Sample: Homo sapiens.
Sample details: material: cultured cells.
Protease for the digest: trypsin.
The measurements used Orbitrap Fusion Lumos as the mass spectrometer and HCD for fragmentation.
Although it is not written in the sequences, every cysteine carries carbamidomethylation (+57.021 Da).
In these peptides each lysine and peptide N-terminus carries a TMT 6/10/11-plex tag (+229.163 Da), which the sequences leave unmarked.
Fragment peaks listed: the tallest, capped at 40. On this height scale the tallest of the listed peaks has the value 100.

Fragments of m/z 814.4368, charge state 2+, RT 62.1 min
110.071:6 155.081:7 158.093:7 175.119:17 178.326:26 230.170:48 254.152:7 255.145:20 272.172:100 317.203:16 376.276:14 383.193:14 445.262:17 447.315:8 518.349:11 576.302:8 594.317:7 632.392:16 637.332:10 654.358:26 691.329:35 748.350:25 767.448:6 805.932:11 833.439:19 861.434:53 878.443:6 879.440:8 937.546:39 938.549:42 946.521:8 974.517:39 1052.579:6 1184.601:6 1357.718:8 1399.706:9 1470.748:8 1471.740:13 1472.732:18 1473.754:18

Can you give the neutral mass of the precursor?
It comes to 1626.859 Da, via (m/z − 1.00728) × 2.

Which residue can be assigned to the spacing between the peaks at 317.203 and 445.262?
The step is 128.059; glutamine (Q) has residue mass 128.059 and matches it.

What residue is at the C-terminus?
Arginine, R.

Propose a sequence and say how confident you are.
SQMDGLIPGVEPR, probability 99%

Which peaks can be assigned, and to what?
y1	175.119
y2	272.172
y6	654.358
y7	767.448
y9	937.546
y10	1052.579
b1	317.203
b2	445.262
b3	576.302
b4	691.329
b5	748.350
b6	861.434
b7	974.517
y1-NH3	158.093
y2-NH3	255.145
y6-NH3	637.332
a6	833.439
a7	946.521
precursor-NH3^2+	805.932
int PG	155.081
int PGV	254.152
int PGVE	383.193
tag ion	230.170
y9 M+1	938.549

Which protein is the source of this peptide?
Nucleolar protein 58 (NOP58, Q9Y2X3), residues 121 to 133.

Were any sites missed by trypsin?
It has none.

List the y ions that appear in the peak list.
y1, y2, y6, y7, y9 and y10.